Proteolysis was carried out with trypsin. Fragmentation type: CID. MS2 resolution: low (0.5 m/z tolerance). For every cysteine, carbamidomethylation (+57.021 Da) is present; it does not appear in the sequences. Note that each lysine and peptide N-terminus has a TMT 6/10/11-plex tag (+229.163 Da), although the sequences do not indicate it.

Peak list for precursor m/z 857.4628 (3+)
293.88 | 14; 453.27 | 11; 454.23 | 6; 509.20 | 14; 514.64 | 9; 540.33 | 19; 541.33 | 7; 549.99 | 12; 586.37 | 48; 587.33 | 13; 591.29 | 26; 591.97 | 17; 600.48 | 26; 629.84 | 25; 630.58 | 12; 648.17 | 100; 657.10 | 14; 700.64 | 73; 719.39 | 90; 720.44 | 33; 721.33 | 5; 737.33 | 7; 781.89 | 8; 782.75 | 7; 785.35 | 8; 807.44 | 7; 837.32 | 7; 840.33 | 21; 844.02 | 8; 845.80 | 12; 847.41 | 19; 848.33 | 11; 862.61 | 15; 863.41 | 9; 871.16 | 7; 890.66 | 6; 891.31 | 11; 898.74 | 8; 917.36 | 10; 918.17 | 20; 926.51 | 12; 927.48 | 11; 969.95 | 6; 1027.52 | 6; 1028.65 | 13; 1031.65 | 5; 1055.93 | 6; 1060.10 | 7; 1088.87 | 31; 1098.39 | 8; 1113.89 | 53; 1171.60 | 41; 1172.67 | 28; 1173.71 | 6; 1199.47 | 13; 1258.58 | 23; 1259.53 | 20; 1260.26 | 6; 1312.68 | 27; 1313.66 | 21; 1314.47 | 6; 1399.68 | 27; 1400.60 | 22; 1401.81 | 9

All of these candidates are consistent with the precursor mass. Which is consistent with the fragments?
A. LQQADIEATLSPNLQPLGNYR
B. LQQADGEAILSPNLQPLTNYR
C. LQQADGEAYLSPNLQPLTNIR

Choose A, LQQADIEATLSPNLQPLGNYR. Totals of matched b and y ions: 16 for A, 2 for B and 1 for C.

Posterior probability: 99%
Assigned peaks: 509.20 is y4, 719.39 is y6, 847.41 is y7, 1171.60 is y10, 586.37 is y10^2+, 1258.58 is y11, 629.84 is y11^2+, 737.33 is y13^2+, 785.35 is b5, 1027.52 is b7, 549.99 is b8^2+, 1199.47 is b9, 600.48 is b9^2+, 1312.68 is b10, 657.10 is b10^2+, 1399.68 is b11, 700.64 is b11^2+, 862.61 is b14^2+, 926.51 is b15^2+, 1031.65 is b17^2+, 1060.10 is b18^2+, 453.27 is b2-H2O, 648.17 is b10-H2O^2+, 720.44 is y6 M+1, 848.33 is y7 M+1, 1172.67 is y10 M+1, 1259.53 is y11 M+1, 1313.66 is b10 M+1, 1400.60 is b11 M+1